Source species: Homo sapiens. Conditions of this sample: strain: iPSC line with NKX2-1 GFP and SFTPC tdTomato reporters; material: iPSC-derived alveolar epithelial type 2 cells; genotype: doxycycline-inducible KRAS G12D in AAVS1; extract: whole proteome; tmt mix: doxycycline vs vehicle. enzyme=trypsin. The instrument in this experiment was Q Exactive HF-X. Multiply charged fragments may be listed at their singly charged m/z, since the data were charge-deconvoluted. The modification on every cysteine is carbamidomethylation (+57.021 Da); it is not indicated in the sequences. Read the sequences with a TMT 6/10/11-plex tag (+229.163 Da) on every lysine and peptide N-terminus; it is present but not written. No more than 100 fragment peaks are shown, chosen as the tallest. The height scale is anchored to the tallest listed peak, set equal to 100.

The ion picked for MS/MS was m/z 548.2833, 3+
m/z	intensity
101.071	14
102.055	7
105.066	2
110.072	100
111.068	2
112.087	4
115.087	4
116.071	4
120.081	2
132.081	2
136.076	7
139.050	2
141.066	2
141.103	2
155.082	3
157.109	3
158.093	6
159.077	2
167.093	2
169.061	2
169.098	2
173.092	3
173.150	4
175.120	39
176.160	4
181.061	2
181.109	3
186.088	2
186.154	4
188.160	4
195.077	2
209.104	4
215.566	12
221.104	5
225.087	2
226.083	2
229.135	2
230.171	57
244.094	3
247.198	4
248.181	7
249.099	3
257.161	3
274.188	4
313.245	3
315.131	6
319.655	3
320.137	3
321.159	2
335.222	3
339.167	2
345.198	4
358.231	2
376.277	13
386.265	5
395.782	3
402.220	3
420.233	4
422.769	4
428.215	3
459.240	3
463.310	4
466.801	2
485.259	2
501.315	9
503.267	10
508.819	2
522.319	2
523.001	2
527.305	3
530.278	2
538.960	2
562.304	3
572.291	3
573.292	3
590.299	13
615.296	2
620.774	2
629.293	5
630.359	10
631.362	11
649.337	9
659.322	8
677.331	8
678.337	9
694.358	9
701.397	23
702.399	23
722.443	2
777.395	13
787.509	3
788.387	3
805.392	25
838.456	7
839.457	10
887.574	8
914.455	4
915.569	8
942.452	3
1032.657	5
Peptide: DGTSSQHAENLVR 0.99
PTMs: only the fixed ones
Molecular formula: C64[13C]4H112N21[15N]O25
Theoretical neutral mass: 1641.8274 Da
Bonds covered: 11 of 12
From protein: Cytoplasmic dynein 2 intermediate chain 1 (DYNC2I1, Q8WVS4)
Protein's organism: Homo sapiens
Fragment assignments: Imm-Q at 101.071; Imm-E at 102.055; Imm-H at 110.072; Imm-R-NH3 at 112.087; int(GT-H2O) at 141.066; y1-H2O at 157.109; y1-NH3 at 158.093; int(GT) at 159.077; y1 at 175.120; int(HA-CO) at 181.109; int(HA) at 209.104; int(EN-H2O) at 226.083; tag ion at 230.171; int(EN) at 244.094; y2-NH3 at 257.161; y2 at 274.188; int(AEN) at 315.131; b1 at 345.198; b2 at 402.220; int(AENL) at 428.215; b3-H2O at 485.259; y4 at 501.315; b3 at 503.267; a4 at 562.304; b4-H2O at 572.291; b4 at 590.299; y5 at 630.359; a5 at 649.337; b5-H2O at 659.322; b5 at 677.331; y6 at 701.397; a6 at 777.395; b6 at 805.392; y7 at 838.456; a7 at 914.455; b7 at 942.452